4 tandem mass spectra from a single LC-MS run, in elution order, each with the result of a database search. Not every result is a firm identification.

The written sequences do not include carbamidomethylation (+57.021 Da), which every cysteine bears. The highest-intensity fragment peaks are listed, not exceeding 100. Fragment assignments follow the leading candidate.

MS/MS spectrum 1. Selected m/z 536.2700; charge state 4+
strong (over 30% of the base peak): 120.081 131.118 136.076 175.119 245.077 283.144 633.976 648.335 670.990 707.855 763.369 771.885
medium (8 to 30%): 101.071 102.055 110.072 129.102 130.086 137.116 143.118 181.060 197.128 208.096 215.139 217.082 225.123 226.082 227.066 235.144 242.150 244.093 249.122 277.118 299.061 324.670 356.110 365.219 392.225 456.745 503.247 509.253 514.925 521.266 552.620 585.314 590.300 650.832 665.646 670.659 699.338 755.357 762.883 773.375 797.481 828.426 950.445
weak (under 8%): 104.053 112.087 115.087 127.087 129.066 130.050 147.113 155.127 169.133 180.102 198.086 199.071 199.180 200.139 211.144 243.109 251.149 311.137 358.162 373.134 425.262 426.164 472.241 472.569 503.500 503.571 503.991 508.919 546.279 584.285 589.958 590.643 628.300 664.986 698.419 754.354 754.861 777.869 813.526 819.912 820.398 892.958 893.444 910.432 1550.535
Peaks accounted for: 175.119 -> y1, 425.262 -> y3, 392.225 -> y6++, 456.745 -> y7++, 521.266 -> y8++, 585.314 -> y9++, 650.832 -> y10++, 707.855 -> y11++, 472.241 -> y11+++, 771.885 -> y12++, 514.925 -> y12+++, 828.426 -> y13++, 552.620 -> y13+++, 633.976 -> y15+++, 242.150 -> b2, 699.338 -> y11-NH3++, 762.883 -> y12-H2O++, 763.369 -> y12-NH3++, 819.912 -> y13-NH3++, 225.123 -> b2-NH3, 358.162 -> int DEI, 373.134 -> int QDE, 101.071 -> Imm-Q, 102.055 -> Imm-E, 104.053 -> Imm-M, 110.072 -> Imm-H, 112.087 -> Imm-R-NH3
Peptide call: LQDEIQNMKEEMARHLR as its M+1 isotope (0.90)
Protein's organism: Homo sapiens

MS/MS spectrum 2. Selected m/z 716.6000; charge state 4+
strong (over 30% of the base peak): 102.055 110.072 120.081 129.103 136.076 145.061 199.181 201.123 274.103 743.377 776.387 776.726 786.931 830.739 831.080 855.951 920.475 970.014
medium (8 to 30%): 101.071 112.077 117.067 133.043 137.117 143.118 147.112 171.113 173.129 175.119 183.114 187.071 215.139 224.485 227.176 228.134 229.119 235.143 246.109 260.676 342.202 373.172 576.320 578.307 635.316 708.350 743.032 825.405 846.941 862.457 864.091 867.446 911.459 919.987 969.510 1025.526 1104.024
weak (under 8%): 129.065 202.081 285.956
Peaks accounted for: 175.119 -> y1, 786.931 -> y14++, 919.987 -> y16++, 969.510 -> y17++, 776.387 -> y20+++, 830.739 -> y21+++, 145.061 -> b2, 274.103 -> b3, 373.172 -> b4, 846.941 -> y15-NH3++, 911.459 -> y16-NH3++, 117.067 -> a2, 246.109 -> a3, 101.071 -> Imm-Q, 102.055 -> Imm-E, 110.072 -> Imm-H, 133.043 -> Imm-C(cam), 136.076 -> Imm-Y, 776.726 -> y20+++ iso1, 831.080 -> y21+++ iso1, 970.014 -> y17++ iso1
Peptide call: SGEVYTCQVEHPSVTSALTVEWRAR as its M+1 isotope (0.60); SGEVYTCQ[+0.9840]VEHPSVTSALTVEWRAR (0.30)
Protein's organism: Homo sapiens

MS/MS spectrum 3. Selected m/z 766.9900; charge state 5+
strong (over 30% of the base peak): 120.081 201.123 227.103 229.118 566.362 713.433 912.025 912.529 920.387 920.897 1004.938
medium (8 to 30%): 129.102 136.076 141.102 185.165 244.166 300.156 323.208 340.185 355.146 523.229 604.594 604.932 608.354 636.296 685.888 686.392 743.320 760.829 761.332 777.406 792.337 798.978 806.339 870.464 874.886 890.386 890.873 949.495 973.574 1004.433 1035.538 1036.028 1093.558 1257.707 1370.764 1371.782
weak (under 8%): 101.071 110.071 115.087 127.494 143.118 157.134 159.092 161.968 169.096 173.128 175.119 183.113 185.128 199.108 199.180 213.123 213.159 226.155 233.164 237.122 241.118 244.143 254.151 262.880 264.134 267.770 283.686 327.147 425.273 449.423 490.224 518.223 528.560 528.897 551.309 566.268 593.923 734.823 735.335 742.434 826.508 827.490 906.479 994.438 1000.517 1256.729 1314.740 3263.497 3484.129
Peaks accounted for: 244.166 -> y2, 566.362 -> y5, 283.686 -> y5++, 713.433 -> y6, 826.508 -> y7, 973.574 -> y8, 1256.729 -> y11, 1370.764 -> y13, 685.888 -> y13++, 742.434 -> y14++, 798.978 -> y15++, 912.025 -> y17++, 608.354 -> y17+++, 792.337 -> b13++, 528.560 -> b13+++, 920.897 -> b15++, 1004.938 -> b17++, 129.102 -> y1-H2O, 226.155 -> y2-H2O, 734.823 -> b12-H2O++, 115.087 -> a1, 323.208 -> int PPK, 340.185 -> int PEL, 523.229 -> int PPCPA, 110.071 -> Imm-H, 120.081 -> Imm-F, 528.897 -> b13+++ iso1, 686.392 -> y13++ iso1, 912.529 -> y17++ iso1
Peptide call: [+43.0058]-VEPKSCDKTHTCPPCPAPELLGGPSVFLFPPKPK (0.85)

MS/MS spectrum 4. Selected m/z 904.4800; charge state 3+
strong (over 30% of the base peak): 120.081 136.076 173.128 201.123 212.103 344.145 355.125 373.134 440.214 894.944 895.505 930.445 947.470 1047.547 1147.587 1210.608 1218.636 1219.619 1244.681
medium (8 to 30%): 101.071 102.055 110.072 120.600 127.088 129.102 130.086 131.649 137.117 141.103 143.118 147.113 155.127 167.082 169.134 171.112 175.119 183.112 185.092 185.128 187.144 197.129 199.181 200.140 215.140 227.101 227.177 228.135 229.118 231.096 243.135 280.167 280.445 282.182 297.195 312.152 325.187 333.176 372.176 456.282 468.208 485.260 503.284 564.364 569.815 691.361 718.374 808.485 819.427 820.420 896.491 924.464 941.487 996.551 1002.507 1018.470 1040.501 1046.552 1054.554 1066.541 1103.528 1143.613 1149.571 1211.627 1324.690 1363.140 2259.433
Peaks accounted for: 147.113 -> y1, 333.176 -> y3, 503.284 -> y5, 718.374 -> y7, 819.427 -> y8, 947.470 -> y9, 1046.552 -> y10, 1147.587 -> y11, 1218.636 -> y12, 373.134 -> b3, 941.487 -> b8, 129.102 -> y1-H2O, 130.086 -> y1-NH3, 243.135 -> y5-H2O++, 930.445 -> y9-NH3, 820.420 -> y16-NH3++, 355.125 -> b3-H2O, 468.208 -> b4-H2O, 924.464 -> b8-NH3, 102.055 -> a1, 231.096 -> a2, 325.187 -> int INP, 456.282 -> int IQTL, 101.071 -> Imm-Q, 1047.547 -> y10 iso1
Peptide call: EENIQTLLINPNIATVQTSQGLADK as its M+1 isotope (0.60); EENIQTLLIN[+0.9840]PNIATVQTSQGLADK (0.15); EENIQTLLINPN[+0.9840]IATVQTSQGLADK (0.10); EENIQ[+0.9840]TLLINPNIATVQTSQGLADK (0.05)
Protein's organism: Homo sapiens

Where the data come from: Source species: Homo sapiens. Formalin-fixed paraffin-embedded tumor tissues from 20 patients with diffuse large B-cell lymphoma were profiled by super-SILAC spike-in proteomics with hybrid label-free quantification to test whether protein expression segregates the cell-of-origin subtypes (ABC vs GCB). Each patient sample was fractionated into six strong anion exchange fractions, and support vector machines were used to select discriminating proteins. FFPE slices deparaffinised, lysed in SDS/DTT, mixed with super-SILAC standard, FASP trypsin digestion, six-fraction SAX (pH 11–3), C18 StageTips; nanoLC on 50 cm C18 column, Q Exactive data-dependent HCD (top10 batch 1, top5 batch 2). Sample conditions: material: formalin-fixed paraffin-embedded tumor tissue; clinical group: diffuse large B-cell lymphoma; mixed: patient tumor and super-SILAC cell line standard; extract: tryptic peptides, strong anion exchange fractionation. The protease here was trypsin. Fragmentation was done with HCD.